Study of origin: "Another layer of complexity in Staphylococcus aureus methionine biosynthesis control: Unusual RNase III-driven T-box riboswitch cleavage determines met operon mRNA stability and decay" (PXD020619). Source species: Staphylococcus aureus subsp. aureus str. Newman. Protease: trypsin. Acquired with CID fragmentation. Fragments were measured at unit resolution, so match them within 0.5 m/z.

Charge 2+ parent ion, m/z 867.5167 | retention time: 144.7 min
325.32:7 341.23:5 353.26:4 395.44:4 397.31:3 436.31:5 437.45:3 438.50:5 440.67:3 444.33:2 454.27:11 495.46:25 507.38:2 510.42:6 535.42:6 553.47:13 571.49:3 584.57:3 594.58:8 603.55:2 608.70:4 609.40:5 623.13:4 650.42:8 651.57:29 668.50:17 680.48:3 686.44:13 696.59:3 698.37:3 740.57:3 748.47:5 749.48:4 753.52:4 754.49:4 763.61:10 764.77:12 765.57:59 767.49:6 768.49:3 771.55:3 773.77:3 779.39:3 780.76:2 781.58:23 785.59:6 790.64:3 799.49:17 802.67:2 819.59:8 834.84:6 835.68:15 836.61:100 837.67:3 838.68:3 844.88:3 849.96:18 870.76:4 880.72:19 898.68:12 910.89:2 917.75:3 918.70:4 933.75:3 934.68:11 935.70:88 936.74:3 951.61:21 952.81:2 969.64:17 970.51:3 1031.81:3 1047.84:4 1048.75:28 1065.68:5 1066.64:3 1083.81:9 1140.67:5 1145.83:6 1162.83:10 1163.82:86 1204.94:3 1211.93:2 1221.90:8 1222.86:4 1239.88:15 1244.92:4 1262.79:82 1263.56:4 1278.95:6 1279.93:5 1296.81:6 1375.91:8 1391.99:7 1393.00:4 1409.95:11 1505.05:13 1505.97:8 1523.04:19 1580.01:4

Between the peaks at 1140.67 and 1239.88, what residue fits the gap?
Gap 99.21: valine (V), residue mass 99.07.

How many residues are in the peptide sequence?
Length: 18 residues.

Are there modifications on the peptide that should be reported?
Yes, the peptide is modified: a heavy SILAC label on K18.

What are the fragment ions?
[(325.32, "y3 +LGK[+8.0142]"), (438.50, "y4 +L"), (495.46, "y5 +G"), (594.58, "y6 +V"), (651.57, "y7 +G"), (765.57, "y8 +N"), (836.61, "y9 +A"), (935.70, "y10 +V"), (1048.75, "y11 +I"), (1163.82, "y12 +D"), (1262.79, "y13 +V"), (1375.91, "y14 +I"), (571.49, "b6"), (686.44, "b7 +D"), (799.49, "b8 +I"), (898.68, "b9 +V"), (969.64, "b10 +A"), (1083.81, "b11 +N"), (1140.67, "b12 +G"), (1239.88, "b13 +V"), (1296.81, "b14 +G"), (1409.95, "b15 +L"), (1523.04, "b16 +L"), (1580.01, "b17 +G"), (819.59, "y9-17"), (918.70, "y10-17"), (1031.81, "y11-17"), (1145.83, "y12-18"), (1244.92, "y13-18"), (341.23, "b4-18"), (454.27, "b5-18"), (553.47, "b6-18"), (668.50, "b7-18"), (781.58, "b8-18"), (880.72, "b9-18"), (951.61, "b10-18"), (1065.68, "b11-18"), (1391.99, "b15-18"), (1505.05, "b16-18"), (444.33, "a5"), (771.55, "a8"), (837.67, "y9 13C"), (936.74, "y10 13C"), (952.81, "b10-18 13C"), (970.51, "b10 13C")]

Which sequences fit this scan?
{"LGTSIVDIVANGVGLLGK[+8.0142]": "99%"}

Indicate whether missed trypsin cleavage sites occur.
Missed sites: 0.

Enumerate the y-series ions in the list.
y3, y4, y5, y6, y7, y8, y9, y10, y11, y12, y13 and y14.

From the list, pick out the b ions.
b6, b7, b8, b9, b10, b11, b12, b13, b14, b15, b16 and b17.

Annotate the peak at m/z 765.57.
That's y8 at m/z 765.57, in other words the last 8 residues (NGVGLLGK), charge 1+.